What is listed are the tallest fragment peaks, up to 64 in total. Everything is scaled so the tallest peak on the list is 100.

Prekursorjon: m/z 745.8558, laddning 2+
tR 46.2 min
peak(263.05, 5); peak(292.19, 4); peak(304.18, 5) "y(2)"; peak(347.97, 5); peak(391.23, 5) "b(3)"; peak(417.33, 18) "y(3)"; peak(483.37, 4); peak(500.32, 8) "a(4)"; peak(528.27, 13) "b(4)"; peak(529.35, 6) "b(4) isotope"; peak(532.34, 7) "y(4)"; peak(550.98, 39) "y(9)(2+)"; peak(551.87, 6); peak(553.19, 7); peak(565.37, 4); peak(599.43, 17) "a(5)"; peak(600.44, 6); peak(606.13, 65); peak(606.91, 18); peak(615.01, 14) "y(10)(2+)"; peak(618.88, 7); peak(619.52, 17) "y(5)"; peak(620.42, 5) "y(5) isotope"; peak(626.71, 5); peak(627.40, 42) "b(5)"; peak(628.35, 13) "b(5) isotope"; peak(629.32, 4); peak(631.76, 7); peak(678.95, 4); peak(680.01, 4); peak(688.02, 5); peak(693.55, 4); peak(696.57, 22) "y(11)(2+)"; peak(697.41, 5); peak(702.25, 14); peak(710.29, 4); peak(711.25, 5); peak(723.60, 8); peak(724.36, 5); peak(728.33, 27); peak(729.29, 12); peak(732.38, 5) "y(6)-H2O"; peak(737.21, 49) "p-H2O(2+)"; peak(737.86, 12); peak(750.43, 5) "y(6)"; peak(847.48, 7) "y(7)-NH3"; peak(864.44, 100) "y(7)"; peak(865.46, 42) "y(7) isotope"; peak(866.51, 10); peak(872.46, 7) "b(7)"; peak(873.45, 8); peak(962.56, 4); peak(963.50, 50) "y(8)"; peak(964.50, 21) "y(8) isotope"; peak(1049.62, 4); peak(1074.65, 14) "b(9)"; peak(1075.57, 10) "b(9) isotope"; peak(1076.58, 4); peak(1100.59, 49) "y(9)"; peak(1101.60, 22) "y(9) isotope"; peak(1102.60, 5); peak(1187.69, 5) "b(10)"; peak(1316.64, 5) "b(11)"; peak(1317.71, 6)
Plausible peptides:
* VYQHVNMSDLER (0.99)
Chemical formula: C63H99N19O21S
Calculated monoisotopic mass: 1489.6984 Da
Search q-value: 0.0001
Species: Bacillus subtilis

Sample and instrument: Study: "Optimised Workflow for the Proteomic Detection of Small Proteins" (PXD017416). The sample was prepared from Bacillus subtilis subsp. subtilis str. 168. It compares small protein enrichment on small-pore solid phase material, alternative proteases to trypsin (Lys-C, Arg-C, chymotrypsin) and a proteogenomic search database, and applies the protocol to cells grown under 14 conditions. Protein cleavage by trypsin. Fragmentation was done with CID. Fragment m/z values are accurate only to about 0.5.